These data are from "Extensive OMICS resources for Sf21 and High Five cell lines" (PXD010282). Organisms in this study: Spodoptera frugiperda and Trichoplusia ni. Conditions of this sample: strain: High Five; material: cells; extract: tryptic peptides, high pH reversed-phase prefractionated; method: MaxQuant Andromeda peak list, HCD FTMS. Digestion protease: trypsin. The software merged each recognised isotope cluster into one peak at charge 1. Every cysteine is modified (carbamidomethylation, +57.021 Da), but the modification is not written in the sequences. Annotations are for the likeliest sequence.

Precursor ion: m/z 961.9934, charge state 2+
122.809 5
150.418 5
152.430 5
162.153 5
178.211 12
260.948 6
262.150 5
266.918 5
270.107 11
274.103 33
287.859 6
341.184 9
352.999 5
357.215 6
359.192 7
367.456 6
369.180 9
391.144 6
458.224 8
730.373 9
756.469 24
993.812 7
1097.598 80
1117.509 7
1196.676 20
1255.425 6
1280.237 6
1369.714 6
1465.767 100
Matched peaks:
756.469  y7
1097.598  y10
1196.676  y11
1465.767  y14
274.103  b3
458.224  b5
369.180  b4-H2O
270.107  int. PGD
Peptide call: TGDLAPGDVPEDTRAPAIK (prob. 90%)
Modified residues: none | Formula: C82H135N23O30 | Calculated monoisotopic mass: 1921.9745 Da | Mass error: -1.2 ppm | Share of listed intensity explained: 68% | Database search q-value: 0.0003 | Source protein: RNA helicase (LOC113506242, A0A7E5WX62) | Species: Trichoplusia ni | Order taken from the database: T1-D3, L4-A5, P6-D8, P10-D12, T13-K19